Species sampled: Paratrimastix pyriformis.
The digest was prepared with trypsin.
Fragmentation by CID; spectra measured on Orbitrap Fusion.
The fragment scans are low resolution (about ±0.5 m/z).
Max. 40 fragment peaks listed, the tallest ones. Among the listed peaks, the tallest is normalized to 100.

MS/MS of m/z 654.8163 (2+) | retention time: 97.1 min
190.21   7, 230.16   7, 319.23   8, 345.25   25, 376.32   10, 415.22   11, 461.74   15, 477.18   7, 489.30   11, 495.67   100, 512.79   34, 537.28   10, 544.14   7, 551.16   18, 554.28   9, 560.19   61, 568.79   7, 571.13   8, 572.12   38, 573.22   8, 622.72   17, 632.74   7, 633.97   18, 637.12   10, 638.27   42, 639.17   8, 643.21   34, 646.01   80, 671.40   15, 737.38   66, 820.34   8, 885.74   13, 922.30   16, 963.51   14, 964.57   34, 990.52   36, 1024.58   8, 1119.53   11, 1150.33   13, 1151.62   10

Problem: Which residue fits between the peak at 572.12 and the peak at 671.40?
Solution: The step is 99.28; valine (V) has residue mass 99.07 and matches it.

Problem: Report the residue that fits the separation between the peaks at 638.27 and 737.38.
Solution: The peaks are 99.11 apart, matching valine (V) with residue mass 99.07.

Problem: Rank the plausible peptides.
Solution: [Acetyl]-M[Oxidation]EPGVVTNFTR 0.99

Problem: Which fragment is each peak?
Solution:
537.28	y4
638.27	y5 +T
737.38	y6 +V
990.52	y9 +PGV
495.67	y9(2+)
1119.53	y10 +E
560.19	y10(2+)
190.21	b1 +[Acetyl]-M[Oxidation]
319.23	b2 +E
572.12	b5 +PGV
671.40	b6 +V
554.28	b5-H2O
544.14	a5
646.01	p-H2O(2+)
573.22	b5+i
639.17	y5+i

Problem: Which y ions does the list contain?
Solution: y4, y5, y6, y9 and y10.

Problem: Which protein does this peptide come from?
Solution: Fe-hydrogenase (PAPYR_8158, A0ABQ8UGQ1), residues 1 to 11; it is shared, with other genes numbering 1.